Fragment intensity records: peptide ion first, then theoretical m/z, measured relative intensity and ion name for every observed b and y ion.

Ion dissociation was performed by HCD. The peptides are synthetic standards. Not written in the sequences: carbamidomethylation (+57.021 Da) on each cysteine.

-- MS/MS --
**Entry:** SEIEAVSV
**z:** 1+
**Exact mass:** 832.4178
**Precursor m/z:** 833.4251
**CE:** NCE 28
#Mass  Int.  Ion
205.1183  120  y2
217.0819  280  b2
304.1867  30  y3
330.1660  330  b3
375.2238  30  y4
459.2086  360  b4
504.2664  30  y5
530.2457  1000  b5
629.3141  310  b6
716.3461  80  b7

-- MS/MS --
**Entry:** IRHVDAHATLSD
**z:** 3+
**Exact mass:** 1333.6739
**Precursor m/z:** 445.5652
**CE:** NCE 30
#Mass  Int.  Ion
134.0448  769  y1
204.1293  31  b3++
221.0768  554  y2
270.1924  46  b2
311.1770  46  b5++
346.6956  31  b6++
407.2514  108  b3
415.2250  1000  b7++
450.7436  892  b8++
501.2674  908  b9++
506.3198  46  b4
557.8094  123  b10++
601.3254  92  b11++
621.3467  415  b5
692.3839  246  b6
829.4427  92  b7
900.4799  46  b8

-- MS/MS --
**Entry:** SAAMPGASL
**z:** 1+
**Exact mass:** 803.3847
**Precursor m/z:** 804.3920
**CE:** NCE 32
#Mass  Int.  Ion
159.0764  70  b2
219.1339  40  y2
230.1135  310  b3
290.1711  30  y3
347.1925  20  y4
361.1540  30  b4
444.2453  1000  y5
515.2283  10  b6
575.2858  70  y6
586.2654  20  b7
673.2974  10  b8

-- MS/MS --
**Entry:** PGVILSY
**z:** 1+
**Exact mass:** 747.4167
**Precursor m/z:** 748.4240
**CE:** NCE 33
#Mass  Int.  Ion
155.0815  260  b2
182.0812  20  y1
254.1499  1000  b3
269.1132  100  y2
367.2340  700  b4
382.1973  20  y3
480.3181  180  b5
495.2813  20  y4
567.3501  60  b6

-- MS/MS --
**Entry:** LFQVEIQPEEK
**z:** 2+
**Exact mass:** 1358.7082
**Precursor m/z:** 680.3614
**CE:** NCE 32
#Mass  Int.  Ion
147.1128  90  y1
261.1598  220  b2
276.1554  60  y2
372.2003  10  y6++
389.2183  340  b3
405.1980  20  y3
488.2867  50  b4
502.2508  1000  y4
550.2852  20  y9++
617.3293  50  b5
630.3093  120  y5
730.4134  20  b6
743.3934  200  y6
858.4720  20  b7
872.4360  460  y7
971.5044  480  y8
1099.5630  170  y9
1246.6313  30  y10